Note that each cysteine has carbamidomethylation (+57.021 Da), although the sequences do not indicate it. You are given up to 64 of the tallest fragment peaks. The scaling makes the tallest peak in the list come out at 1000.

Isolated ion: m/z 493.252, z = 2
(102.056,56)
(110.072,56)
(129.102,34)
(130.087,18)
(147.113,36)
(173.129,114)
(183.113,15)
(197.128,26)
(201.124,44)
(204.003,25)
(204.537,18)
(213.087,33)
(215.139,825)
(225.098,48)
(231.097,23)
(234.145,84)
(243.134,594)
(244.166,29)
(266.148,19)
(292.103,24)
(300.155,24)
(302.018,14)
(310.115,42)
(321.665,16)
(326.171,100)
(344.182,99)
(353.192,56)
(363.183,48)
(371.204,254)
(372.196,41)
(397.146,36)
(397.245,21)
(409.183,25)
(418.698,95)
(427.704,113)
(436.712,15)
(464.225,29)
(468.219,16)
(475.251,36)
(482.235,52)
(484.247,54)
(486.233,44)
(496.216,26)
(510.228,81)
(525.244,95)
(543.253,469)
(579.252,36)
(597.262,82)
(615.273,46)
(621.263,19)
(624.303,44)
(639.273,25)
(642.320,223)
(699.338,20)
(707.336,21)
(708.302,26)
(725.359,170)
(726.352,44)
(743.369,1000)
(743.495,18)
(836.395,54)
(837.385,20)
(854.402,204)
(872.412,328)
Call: IETVGDHSK
Estimated probability: 99%
PTMs: none; Chemical formula: C41H68N12O16; Calculated monoisotopic mass: 984.4876 Da; Protein: Myomesin-2 (MYOM2, P54296); Location: 958-966; Observed mass: 984.489 Da; Order not shown by the fragments: none
Peak labels:
- y1, 147.113
- y2, 234.145
- y3, 371.204
- y4, 486.233
- y5, 543.253
- y6, 642.320
- y6 2+, 321.665
- y7, 743.369
- y8, 872.412
- y8 2+, 436.712
- b2, 243.134
- b3, 344.182
- y1-H2O, 129.102
- y1-NH3, 130.087
- y3-H2O, 353.192
- y4-H2O, 468.219
- y5-H2O, 525.244
- y7-H2O, 725.359
- y7-H2O 2+, 363.183
- y8-H2O, 854.402
- y8-H2O 2+, 427.704
- b3-H2O, 326.171
- a2, 215.139
- prec-H2O 2+, 484.247
- int. TV-CO, 173.129
- int. TV-H2O, 183.113
- int. TV, 201.124
- int. ET-H2O, 213.087
- int. HS, 225.098
- int. ET, 231.097
- int. GDH, 310.115
- int. GDHS, 397.146
- int. VGDH, 409.183
- E immonium, 102.056
- H immonium, 110.072

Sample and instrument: The sample originates from Homo sapiens. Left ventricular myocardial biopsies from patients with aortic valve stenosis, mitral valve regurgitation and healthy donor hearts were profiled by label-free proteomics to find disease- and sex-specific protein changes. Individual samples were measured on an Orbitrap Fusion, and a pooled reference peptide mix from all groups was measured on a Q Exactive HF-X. Experimental condition: run type: pooled QC; method: Q Exactive HF-X, label-free data-dependent acquisition, unfractionated. Proteins were subjected to digestion with trypsin. Fragmentation technique: HCD.